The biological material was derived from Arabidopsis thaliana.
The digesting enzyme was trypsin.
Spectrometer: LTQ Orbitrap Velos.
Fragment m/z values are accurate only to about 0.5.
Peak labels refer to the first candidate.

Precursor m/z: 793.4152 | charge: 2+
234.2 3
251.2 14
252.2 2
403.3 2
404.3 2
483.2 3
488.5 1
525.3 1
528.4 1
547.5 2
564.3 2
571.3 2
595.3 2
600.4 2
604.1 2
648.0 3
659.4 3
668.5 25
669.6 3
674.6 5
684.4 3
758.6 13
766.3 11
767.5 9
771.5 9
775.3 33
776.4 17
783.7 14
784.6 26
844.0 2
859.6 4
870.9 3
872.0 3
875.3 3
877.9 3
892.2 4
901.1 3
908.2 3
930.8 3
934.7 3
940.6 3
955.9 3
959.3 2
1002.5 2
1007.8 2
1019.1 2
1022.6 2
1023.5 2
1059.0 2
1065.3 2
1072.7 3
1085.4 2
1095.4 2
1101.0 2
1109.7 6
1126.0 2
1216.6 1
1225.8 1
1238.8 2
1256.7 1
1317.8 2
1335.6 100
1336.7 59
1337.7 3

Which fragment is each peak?
659.4 (y6) | 859.6 (y8) | 1022.6 (y9) | 1335.6 (y12) | 668.5 (y12++) | 251.2 (b2) | 784.6 (precursor-H2O++) | 1023.5 (y9 13C) | 1336.7 (y12 13C)

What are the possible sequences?
- IHPESYSLAQELAK 0.99